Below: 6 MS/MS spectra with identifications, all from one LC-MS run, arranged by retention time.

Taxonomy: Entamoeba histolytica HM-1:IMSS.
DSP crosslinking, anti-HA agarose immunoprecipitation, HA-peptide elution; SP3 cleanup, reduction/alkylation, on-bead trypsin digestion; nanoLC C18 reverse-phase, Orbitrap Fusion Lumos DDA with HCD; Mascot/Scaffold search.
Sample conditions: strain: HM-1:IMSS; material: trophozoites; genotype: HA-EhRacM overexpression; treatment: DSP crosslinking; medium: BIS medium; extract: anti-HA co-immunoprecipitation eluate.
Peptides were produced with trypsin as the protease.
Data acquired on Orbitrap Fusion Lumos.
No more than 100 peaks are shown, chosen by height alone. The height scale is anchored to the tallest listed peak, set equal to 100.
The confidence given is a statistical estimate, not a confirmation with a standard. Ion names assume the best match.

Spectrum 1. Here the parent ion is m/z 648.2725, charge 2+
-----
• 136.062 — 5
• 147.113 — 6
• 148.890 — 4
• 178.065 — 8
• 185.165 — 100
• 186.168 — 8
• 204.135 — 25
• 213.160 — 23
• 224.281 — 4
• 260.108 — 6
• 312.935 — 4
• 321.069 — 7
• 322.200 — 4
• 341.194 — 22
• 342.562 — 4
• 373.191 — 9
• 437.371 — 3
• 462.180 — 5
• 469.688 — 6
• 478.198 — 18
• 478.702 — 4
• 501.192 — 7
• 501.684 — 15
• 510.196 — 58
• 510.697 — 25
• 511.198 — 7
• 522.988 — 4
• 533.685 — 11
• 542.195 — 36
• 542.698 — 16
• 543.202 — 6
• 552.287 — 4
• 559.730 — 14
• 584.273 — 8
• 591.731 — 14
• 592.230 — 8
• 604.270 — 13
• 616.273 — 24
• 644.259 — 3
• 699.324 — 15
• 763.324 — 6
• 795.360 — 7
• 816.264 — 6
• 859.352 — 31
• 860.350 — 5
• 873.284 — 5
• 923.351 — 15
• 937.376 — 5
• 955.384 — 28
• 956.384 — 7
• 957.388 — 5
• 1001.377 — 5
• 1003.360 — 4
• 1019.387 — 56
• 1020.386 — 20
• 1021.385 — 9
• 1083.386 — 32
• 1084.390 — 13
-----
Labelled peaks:
- y1, 147.113
- y2, 204.135
- y3, 341.194
- y6, 763.324
- y7, 923.351
- y7^2+, 462.180
- y8, 1083.386
- y8^2+, 542.195
- y9^2+, 591.731
- b2, 213.160
- b3, 373.191
- y5-CH4SO, 552.287
- y6-CH4SO, 699.324
- y7-CH4SO, 859.352
- y8-CH4SO, 1019.387
- y8-CH4SO^2+, 510.196
- y8-NH3^2+, 533.685
- y9-CH4SO^2+, 559.730
- a2, 185.165
- p-CH4SO^2+, 616.273
- int(VC[Carbamidomethyl]), 260.108
- int(C[Carbamidomethyl]C[Carbamidomethyl]), 321.069
- a2 13C, 186.168
- y8-CH4SO^2+ 13C, 510.697
- y8-CH4SO^2+ 13C2, 511.198
- y8^2+ 13C, 542.698
- y8^2+ 13C2, 543.202
- y9^2+ 13C, 592.230
- y7-CH4SO 13C, 860.350
- y8-CH4SO 13C, 1020.386
- y8-CH4SO 13C2, 1021.385
- y8 13C, 1084.390
Putative peptide: LVC[Carbamidomethyl]C[Carbamidomethyl]M[Oxidation]M[Oxidation]QHGK [0.99]
Elemental formula: C50H86N16O16S4; Bond coverage: 7 of 9

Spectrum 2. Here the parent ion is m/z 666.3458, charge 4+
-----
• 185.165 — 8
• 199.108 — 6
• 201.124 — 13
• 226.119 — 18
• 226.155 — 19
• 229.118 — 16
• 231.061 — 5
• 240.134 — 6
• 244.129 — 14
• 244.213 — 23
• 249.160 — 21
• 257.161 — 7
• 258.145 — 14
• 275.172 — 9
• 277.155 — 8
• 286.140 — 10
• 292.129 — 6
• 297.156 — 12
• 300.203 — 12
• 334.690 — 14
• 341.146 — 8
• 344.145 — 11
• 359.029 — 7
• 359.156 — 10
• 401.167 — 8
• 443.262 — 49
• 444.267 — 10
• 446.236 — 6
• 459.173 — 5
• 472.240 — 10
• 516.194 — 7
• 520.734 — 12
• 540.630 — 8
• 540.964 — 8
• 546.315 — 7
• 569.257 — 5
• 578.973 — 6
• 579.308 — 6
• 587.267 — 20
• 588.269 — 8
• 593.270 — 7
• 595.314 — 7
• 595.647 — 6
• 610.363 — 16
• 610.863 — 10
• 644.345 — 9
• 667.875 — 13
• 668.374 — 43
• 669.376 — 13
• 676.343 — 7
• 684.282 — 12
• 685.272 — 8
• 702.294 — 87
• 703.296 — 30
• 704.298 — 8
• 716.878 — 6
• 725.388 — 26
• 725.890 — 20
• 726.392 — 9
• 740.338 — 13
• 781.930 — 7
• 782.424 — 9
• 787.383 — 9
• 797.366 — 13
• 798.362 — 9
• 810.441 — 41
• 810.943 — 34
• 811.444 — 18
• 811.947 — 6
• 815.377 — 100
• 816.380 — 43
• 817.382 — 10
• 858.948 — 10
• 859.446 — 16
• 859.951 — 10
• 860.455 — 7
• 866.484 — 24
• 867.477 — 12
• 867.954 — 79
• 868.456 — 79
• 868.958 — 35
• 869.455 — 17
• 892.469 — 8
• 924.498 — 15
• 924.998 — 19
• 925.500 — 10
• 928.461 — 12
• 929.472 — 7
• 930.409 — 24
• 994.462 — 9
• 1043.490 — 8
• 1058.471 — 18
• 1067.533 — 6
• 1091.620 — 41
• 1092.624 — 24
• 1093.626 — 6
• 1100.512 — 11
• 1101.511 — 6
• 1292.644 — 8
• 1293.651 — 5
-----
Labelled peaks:
- y2, 275.172
- y4, 443.262
- y6, 668.374
- y6^2+, 334.690
- y10, 1091.620
- y10^2+, 546.315
- y11^2+, 610.363
- y13^2+, 725.388
- y14^2+, 781.930
- y15^2+, 810.441
- y15^3+, 540.630
- y16^2+, 867.954
- y16^3+, 578.973
- y17^2+, 924.498
- b2, 244.129
- b3, 359.156
- b4, 472.240
- b5, 587.267
- b6, 702.294
- b7, 815.377
- b8, 928.461
- b9, 1043.490
- b10, 1100.512
- y2-H2O, 257.161
- y2-NH3, 258.145
- y13-NH3^2+, 716.878
- y16-H2O^2+, 858.948
- y16-NH3^2+, 859.446
- b2-H2O, 226.119
- b3-H2O, 341.146
- b5-H2O, 569.257
- b6-H2O, 684.282
- b6-NH3, 685.272
- b7-H2O, 797.366
- a7, 787.383
- int(PT), 199.108
- int(DL-CO), 201.124
- int(KP), 226.155
- int(DL), 229.118
- int(DD), 231.061
- int(LDG), 286.140
- int(QPA), 297.156
- int(DDL), 344.145
- int(DGLD), 401.167
- int(DDLD), 459.173
- y4 13C, 444.267
- y15^3+ 13C, 540.964
- y16^3+ 13C, 579.308
- b5 13C, 588.269
- y11^2+ 13C, 610.863
- y6 13C, 669.376
- b6 13C, 703.296
- b6 13C2, 704.298
- y13^2+ 13C, 725.890
- y13^2+ 13C2, 726.392
- b7-H2O 13C, 798.362
- y15^2+ 13C, 810.943
- y15^2+ 13C2, 811.444
- y15^2+ 13C3, 811.947
- b7 13C, 816.380
- b7 13C2, 817.382
- y16-NH3^2+ 13C, 859.951
- y16-NH3^2+ 13C2, 860.455
- y16^2+ 13C, 868.456
- y16^2+ 13C2, 868.958
- y16^2+ 13C3, 869.455
- y17^2+ 13C, 924.998
- y17^2+ 13C2, 925.500
- b8 13C, 929.472
- y10 13C, 1092.624
- y10 13C2, 1093.626
- b10 13C, 1101.511
Putative peptide: KDDLDDLLDGLDDKPKPTPQPAQK [0.99]
Elemental formula: C115H188N30O42; Bond coverage: 15 of 23; Species: Entamoeba histolytica

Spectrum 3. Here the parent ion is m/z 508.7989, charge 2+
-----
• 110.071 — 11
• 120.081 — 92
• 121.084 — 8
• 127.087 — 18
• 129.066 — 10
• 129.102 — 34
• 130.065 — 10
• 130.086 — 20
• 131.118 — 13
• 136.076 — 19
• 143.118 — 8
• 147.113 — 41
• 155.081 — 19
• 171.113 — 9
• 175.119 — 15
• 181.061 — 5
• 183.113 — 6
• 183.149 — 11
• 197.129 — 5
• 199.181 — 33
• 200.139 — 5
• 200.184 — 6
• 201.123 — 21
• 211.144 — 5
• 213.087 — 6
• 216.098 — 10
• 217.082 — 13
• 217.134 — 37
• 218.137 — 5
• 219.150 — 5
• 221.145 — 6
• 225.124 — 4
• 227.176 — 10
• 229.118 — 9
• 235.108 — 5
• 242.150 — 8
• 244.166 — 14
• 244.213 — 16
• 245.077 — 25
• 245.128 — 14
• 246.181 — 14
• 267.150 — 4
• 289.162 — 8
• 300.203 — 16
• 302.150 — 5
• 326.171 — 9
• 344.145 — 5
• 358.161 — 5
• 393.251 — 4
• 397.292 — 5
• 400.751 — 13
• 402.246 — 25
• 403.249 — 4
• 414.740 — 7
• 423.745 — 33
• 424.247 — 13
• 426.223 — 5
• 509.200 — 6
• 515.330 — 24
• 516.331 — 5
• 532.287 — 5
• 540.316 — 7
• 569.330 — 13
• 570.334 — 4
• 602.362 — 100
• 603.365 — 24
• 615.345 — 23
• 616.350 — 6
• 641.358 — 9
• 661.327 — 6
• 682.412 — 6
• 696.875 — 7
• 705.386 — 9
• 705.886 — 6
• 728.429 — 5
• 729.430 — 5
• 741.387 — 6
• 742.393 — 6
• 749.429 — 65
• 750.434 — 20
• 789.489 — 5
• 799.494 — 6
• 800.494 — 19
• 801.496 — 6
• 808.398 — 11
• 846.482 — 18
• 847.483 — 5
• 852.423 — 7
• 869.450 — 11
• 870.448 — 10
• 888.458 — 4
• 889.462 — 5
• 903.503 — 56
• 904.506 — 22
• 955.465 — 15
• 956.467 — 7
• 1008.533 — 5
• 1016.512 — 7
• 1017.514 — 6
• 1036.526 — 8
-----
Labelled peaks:
- y1, 175.119
- y2, 289.162
- y3, 402.246
- y4, 515.330
- y5, 602.362
- y6, 749.429
- y7, 846.482
- y7^2+, 423.745
- y8, 903.503
- b2, 171.113
- b6, 615.345
- b7, 728.429
- y7-H2O^2+, 414.740
- a2, 143.118
- int(GPF), 302.150
- immonium F, 120.081
- immonium F 13C, 121.084
- y3 13C, 403.249
- y7^2+ 13C, 424.247
- y4 13C, 516.331
- y5 13C, 603.365
- b6 13C, 616.350
- b7 13C, 729.430
- y6 13C, 750.434
- y7 13C, 847.483
- y8 13C, 904.506
Putative peptide: IGPFSILNR [0.99]
Elemental formula: C47H77N13O12; Bond coverage: 8 of 8; Species: Entamoeba histolytica

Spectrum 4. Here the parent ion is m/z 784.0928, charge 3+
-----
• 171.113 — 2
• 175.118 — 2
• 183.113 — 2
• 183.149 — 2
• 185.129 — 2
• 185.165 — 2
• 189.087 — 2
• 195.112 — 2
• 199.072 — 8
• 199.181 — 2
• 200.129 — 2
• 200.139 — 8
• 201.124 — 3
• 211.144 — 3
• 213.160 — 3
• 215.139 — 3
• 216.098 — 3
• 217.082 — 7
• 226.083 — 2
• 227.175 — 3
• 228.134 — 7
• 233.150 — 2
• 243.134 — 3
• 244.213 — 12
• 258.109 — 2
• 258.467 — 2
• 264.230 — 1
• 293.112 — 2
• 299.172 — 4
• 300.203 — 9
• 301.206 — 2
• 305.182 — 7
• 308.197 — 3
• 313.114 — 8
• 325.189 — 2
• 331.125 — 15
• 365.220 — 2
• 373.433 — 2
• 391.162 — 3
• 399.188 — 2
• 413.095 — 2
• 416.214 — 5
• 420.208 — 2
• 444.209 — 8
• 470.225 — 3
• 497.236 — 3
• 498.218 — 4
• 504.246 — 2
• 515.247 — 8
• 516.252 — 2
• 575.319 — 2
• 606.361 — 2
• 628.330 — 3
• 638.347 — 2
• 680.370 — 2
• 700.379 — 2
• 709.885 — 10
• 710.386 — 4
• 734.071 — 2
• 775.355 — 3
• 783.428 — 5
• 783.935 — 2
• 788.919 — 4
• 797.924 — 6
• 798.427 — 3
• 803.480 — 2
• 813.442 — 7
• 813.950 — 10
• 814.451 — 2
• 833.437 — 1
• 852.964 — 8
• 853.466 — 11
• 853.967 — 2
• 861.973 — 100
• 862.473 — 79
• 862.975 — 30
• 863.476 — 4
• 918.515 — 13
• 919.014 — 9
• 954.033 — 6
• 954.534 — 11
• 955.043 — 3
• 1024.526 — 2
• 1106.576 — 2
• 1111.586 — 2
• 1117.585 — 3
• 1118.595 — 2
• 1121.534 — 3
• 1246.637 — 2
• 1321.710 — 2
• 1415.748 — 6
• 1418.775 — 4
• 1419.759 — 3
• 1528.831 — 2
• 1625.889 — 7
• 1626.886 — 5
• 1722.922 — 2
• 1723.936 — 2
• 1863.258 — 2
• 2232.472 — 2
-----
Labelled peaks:
- y3, 305.182
- y4, 420.208
- y10, 1117.585
- y13, 1415.748
- y14, 1528.831
- y15, 1625.889
- y15^2+, 813.442
- y16^2+, 861.973
- y17^2+, 918.515
- y18^2+, 954.033
- b2, 217.082
- b3, 331.125
- b4, 444.209
- b5, 515.247
- b6, 628.330
- y16-NH3^2+, 853.466
- b2-H2O, 199.072
- b3-H2O, 313.114
- b5-H2O, 497.236
- b5-NH3, 498.218
- a2, 189.087
- a4, 416.214
- int(IG), 171.113
- int(LP-CO), 183.149
- int(IA), 185.129
- int(PP), 195.112
- int(LI-CO), 199.181
- int(NI-CO), 200.139
- int(LP), 211.144
- int(TN), 216.098
- int(LI), 227.175
- int(NI), 228.134
- int(QE), 258.109
- int(NIA), 299.172
- int(LPP), 308.197
- int(PPIG), 365.220
- int(PPIGLQ), 606.361
- int(PIGLQE), 638.347
- b5 13C, 516.252
- y15^2+ 13C, 813.950
- y15^2+ 13C2, 814.451
- y16-NH3^2+ 13C, 853.967
- y16^2+ 13C, 862.473
- y16^2+ 13C2, 862.975
- y16^2+ 13C3, 863.476
- y17^2+ 13C, 919.014
- y18^2+ 13C, 954.534
- y18^2+ 13C2, 955.043
- y10 13C, 1118.595
- y15 13C, 1626.886
Putative peptide: DTNIALPPIGLQEADRLIDGTK [0.99]
Elemental formula: C102H172N28O35; Bond coverage: 11 of 21; Species: Entamoeba histolytica

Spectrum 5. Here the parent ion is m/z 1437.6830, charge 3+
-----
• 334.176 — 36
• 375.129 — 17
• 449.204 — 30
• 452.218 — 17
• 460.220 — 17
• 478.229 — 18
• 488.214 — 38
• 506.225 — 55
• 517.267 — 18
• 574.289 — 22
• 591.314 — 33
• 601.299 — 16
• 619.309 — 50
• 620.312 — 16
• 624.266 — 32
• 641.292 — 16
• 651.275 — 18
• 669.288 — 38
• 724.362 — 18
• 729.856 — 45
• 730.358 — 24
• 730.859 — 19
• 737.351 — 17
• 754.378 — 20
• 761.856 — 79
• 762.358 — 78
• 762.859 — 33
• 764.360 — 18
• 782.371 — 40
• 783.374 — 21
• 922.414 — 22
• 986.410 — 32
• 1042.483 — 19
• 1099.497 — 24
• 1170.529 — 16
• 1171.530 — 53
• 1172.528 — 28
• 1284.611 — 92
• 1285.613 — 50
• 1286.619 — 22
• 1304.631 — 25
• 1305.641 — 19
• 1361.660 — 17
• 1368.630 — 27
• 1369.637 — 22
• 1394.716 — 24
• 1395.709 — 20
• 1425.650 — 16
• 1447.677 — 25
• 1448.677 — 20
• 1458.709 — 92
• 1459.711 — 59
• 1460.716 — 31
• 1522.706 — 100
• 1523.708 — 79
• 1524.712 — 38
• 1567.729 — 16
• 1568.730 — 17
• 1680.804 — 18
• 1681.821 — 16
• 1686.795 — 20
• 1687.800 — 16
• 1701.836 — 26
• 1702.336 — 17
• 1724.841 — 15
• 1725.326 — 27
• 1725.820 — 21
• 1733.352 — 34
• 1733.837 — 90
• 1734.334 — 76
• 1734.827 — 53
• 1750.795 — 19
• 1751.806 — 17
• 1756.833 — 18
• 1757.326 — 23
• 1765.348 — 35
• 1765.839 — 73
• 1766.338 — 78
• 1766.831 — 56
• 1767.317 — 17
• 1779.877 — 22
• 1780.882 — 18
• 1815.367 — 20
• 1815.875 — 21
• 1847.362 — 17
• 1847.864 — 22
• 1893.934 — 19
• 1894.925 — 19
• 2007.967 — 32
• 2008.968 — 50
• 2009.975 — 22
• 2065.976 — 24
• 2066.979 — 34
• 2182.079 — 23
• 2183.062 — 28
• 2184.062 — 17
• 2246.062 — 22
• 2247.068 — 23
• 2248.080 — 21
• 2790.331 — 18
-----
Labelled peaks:
- y8, 986.410
- y9, 1099.497
- y10, 1170.529
- y12, 1368.630
- y13, 1425.650
- y14, 1522.706
- y14^2+, 761.856
- y16, 1750.795
- y21, 2246.062
- y32^2+, 1765.348
- b3, 334.176
- b5, 506.225
- b6, 619.309
- b7, 782.371
- b15, 1686.795
- b18, 2065.976
- y8-CH4SO, 922.414
- y12-CH4SO, 1304.631
- y13-CH4SO, 1361.660
- y14-CH4SO, 1458.709
- y14-CH4SO^2+, 729.856
- y32-NH3^2+, 1756.833
- b5-H2O, 488.214
- b6-H2O, 601.299
- b7-H2O, 764.360
- a5, 478.229
- a6, 591.314
- a7, 754.378
- int(YIGD), 449.204
- b6 13C, 620.312
- y14-CH4SO^2+ 13C, 730.358
- y14-CH4SO^2+ 13C2, 730.859
- y14^2+ 13C, 762.358
- y14^2+ 13C2, 762.859
- b7 13C, 783.374
- y12-CH4SO 13C, 1305.641
- y12 13C, 1369.637
- y14-CH4SO 13C, 1459.711
- y14-CH4SO 13C2, 1460.716
- y14 13C, 1523.708
- y14 13C2, 1524.712
- b15 13C, 1687.800
- y16 13C, 1751.806
- y32-NH3^2+ 13C, 1757.326
- y32^2+ 13C, 1765.839
- y32^2+ 13C2, 1766.338
- y32^2+ 13C3, 1766.831
- b18 13C, 2066.979
- y21 13C, 2247.068
- y21 13C2, 2248.080
Putative peptide: GYIGDLYPDTDLSYIHELPGELVNNPGPTALNM[Oxidation]SM[Oxidation]C[Carbamidomethyl]ALK [0.99]
Elemental formula: C189H292N46O63S3; Bond coverage: 13 of 38; Species: Entamoeba histolytica

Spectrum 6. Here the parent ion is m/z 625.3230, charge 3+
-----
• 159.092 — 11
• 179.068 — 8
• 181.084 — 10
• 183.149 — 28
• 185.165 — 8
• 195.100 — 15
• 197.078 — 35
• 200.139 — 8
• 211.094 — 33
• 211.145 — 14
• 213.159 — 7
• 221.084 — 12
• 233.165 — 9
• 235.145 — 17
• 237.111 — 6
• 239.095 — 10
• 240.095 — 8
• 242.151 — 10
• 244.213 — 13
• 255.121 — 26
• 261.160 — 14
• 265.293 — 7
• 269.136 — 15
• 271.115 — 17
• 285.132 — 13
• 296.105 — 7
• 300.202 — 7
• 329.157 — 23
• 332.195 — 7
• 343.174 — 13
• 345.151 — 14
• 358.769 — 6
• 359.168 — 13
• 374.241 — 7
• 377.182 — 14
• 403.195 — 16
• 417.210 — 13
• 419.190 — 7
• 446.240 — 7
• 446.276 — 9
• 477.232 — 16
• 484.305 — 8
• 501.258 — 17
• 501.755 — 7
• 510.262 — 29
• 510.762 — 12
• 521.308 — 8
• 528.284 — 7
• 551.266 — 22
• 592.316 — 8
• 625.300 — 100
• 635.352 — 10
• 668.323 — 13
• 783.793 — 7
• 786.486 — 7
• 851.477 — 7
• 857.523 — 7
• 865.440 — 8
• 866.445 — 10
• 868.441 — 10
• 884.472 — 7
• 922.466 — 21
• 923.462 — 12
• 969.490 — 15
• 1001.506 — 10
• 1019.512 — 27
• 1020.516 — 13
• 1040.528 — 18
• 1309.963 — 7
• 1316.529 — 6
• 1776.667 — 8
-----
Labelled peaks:
- y4, 374.241
- y5, 521.308
- y5^2+, 261.160
- y6, 635.352
- y8, 865.440
- y9, 922.466
- y10, 1019.512
- y10^2+, 510.262
- b3, 377.182
- y10-H2O, 1001.506
- y10-H2O^2+, 501.258
- b3-H2O, 359.168
- a2, 235.145
- int(LFA), 332.195
- int(NLFA), 446.240
- y10^2+ 13C, 510.762
- y9 13C, 923.462
- y10 13C, 1020.516
Putative peptide: VYNLFAFPGTENFAGVK [0.90]
Elemental formula: C90H128N20O24; Bond coverage: 7 of 16; Species: Entamoeba histolytica